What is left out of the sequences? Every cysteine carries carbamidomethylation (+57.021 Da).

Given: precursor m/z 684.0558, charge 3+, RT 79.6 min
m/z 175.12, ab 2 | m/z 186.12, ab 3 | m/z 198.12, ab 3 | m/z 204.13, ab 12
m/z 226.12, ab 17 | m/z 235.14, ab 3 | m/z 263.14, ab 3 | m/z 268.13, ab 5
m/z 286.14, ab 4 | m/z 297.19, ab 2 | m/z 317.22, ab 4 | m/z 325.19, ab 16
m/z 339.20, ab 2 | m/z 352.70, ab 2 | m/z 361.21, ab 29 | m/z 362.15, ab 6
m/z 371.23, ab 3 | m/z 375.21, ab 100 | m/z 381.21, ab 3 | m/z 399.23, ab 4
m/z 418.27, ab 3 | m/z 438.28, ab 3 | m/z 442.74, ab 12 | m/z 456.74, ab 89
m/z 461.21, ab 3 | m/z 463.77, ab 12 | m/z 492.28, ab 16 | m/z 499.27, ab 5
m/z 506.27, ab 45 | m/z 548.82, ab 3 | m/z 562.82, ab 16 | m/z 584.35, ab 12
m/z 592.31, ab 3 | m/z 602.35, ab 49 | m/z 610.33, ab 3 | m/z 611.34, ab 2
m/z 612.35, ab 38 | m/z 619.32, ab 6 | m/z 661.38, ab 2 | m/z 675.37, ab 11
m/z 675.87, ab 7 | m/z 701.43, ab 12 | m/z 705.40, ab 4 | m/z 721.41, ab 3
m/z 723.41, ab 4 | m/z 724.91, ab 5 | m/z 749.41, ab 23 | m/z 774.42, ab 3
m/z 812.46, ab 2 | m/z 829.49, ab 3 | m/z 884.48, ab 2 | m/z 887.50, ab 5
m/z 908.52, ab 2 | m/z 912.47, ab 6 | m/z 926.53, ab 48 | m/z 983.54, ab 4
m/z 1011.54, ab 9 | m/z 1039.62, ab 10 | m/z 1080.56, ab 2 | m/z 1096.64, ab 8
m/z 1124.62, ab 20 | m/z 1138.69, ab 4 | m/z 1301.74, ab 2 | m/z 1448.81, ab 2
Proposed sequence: RVENLHYVLPQVPSTIGK [0.99]
PTMs: none | Mass error: +4.1 ppm | Share of listed intensity explained: 84% | Protein's organism: Bombyx mori
Annotated peaks:
b6++ 375.21
b7++ 456.74
y6+ 602.35
y9+ 926.53
b8++ 506.27
b5+ 612.35
b6+ 749.41
b9+ 1124.62
int PQ 226.12
b9++ 562.82
int PQV 325.19
a5+ 584.35
y9++ 463.77
y2+ 204.13
y7+ 701.43
b11++ 675.37
y10+ 1039.62
b8+ 1011.54
a9+ 1096.64
b7+ 912.47
int PST-H2O 268.13
b4+ 499.27
b12++ 724.91
y3+ 317.22
a8+ 983.54
int PST 286.14
y11+ 1138.69
int PSTI 399.23
int YV-CO 235.14
y8+ 829.49
int YV 263.14
int VLPQ 438.28
y2-H2O+ 186.12
int PQ-CO 198.12
y4+ 418.27
int PQVPST 610.33
a6+ 721.41
int LPQ 339.20
y8-NH3+ 812.46
b12+ 1448.81
y9-H2O+ 908.52
a7+ 884.48
y12+ 1301.74
b10++ 611.34

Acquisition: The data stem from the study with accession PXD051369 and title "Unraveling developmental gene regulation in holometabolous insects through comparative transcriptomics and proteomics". The sample material stems from Bombyx mori. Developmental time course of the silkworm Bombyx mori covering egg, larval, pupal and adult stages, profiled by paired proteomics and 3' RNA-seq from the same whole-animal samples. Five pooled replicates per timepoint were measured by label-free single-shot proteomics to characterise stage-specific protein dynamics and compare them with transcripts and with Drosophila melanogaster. The sample: material: whole animal; time: pupa, day 3 post-pupation; stage: pupa. For digestion, trypsin was used. The fragmentation method was HCD, and the measurements were made on Orbitrap Exploris 480.